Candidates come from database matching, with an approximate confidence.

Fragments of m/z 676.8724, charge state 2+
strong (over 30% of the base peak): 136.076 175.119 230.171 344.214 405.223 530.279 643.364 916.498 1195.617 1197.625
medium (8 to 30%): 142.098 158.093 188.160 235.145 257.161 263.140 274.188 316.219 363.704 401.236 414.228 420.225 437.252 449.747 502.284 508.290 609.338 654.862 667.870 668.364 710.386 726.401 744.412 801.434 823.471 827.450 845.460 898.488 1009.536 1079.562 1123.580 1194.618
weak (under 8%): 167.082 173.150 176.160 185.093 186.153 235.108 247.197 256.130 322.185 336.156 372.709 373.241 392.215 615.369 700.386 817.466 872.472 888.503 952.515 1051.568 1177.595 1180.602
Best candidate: (tmt)-NGELTTAYVR
Confidence: 99%
Elemental formula: C56[13C]4H98N15[15N]O19; Monoisotopic mass: 1351.7299 Da; Precursor error: +0.3 ppm; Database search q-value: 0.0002; From protein: Sodium/calcium exchanger Calx (Calx, Q9VDG5); Protein positions: 682-691; Organism: Drosophila melanogaster; Residues whose order the peaks leave open: none
Fragment assignments: 175.119 -> y1, 230.171 -> tag ion, 530.279 -> b3, 136.076 -> imm. Y, 916.498 -> b7, 643.364 -> b4, 344.214 -> b1, 668.364 -> prec-NH3++, 257.161 -> y2-NH3, 845.460 -> b6, 744.412 -> b5, 823.471 -> y7, 827.450 -> b6-H2O, 235.145 -> int YV-CO, 316.219 -> a1, 502.284 -> a3, 158.093 -> y1-NH3, 420.225 -> y3-NH3, 1009.536 -> y9, 1079.562 -> b8, 710.386 -> y6, 667.870 -> prec-H2O++, 401.236 -> b2, 274.188 -> y2, 898.488 -> b7-H2O, 726.401 -> b5-H2O, 508.290 -> y4, 609.338 -> y5, 263.140 -> int YV, 437.252 -> y3, 888.503 -> a7, 615.369 -> a4, 235.108 -> int AY, 817.466 -> a6, 1051.568 -> a8, 336.156 -> int TAY, 952.515 -> y8, 373.241 -> a2

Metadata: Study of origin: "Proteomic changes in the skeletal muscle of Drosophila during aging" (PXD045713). Biological source: Drosophila melanogaster. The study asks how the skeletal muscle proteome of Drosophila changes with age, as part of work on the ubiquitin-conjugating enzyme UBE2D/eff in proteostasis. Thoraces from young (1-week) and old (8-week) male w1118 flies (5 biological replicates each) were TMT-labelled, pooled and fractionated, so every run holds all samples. The sample: run type: fraction series; strain: w1118; material: thorax (skeletal muscle), male; mixed conditions: age 1 week and 8 weeks; fraction: 11. Digestion: trypsin. Instrument: Orbitrap Fusion; fragmentation: HCD.